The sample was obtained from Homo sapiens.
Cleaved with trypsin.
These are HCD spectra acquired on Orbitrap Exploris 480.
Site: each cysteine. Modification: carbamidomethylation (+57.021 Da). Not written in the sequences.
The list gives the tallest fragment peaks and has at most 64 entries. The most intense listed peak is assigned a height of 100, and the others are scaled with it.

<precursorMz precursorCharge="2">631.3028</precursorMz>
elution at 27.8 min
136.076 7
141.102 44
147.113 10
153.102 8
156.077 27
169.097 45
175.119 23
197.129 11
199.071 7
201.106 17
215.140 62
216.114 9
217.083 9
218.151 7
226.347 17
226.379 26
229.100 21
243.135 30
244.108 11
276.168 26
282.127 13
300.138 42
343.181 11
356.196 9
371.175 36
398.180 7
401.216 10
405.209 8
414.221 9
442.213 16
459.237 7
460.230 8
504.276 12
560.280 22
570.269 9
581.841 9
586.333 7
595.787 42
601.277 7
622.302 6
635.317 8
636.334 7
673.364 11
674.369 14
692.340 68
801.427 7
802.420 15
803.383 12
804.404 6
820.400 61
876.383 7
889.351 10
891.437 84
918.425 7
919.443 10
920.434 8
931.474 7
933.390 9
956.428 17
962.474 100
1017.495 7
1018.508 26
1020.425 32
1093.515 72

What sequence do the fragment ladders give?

The precursor at m/z 631.3028 with charge 2+ has a neutral mass of 1260.591 Da.

The y series is read from the C-terminus and starts from water plus a proton (19.018):
y1 175.119: +156.101 = R
y2 276.168: +101.049 = T
y3 405.209: +129.041 = E
y4 504.276: +99.067 = V
y5 635.317: +131.041 = M
y6 692.340: +57.023 = G
y7 820.400: +128.060 = Q
y8 891.437: +71.037 = A
y9 962.474: +71.037 = A
y10 1093.515: +131.041 = M
From the last y ion to the intact peptide (MH+): 168.08 = a gap that fits A + P (order open)

b fragments, read from the N-terminus, starting with one proton (1.007):
b2 169.097: +168.090 = a gap that fits A + P (order open)
b3 300.138: +131.041 = M
b4 371.175: +71.037 = A
b5 442.213: +71.038 = A
b6 570.269: +128.056 = Q

Combined: [168.090]MAAQGMVETR. These steps give only the mass of each gap.

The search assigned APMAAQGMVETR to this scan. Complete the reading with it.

AP weighs 168.090, for the gap of 168.090.
Total: 1260.595 Da calculated, 1260.591 Da from the precursor.

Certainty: 0.99
Annotated peaks: 962.474 y9 | 891.437 y8 | 1093.515 y10 | 692.340 y6 | 820.400 y7 | 169.097 b2 | 141.102 a2 | 300.138 b3 | 595.787 y11(2+) | 371.175 b4 | 276.168 y2 | 175.119 y1 | 229.100 PM internal | 201.106 PM-28 internal | 442.213 b5 | 282.127 b3-18 | 504.276 y4 | 343.181 a4 | 570.269 b6 | 635.317 y5 | 405.209 y3 | 622.302 p-18(2+)
Likely co-fragmented peptide: ELSEQLGQAER, charge 2, m/z 630.32; its peaks: 243.135 b2 | 560.280 y5 | 673.364 y6 | 801.427 y7 | 1017.495 y9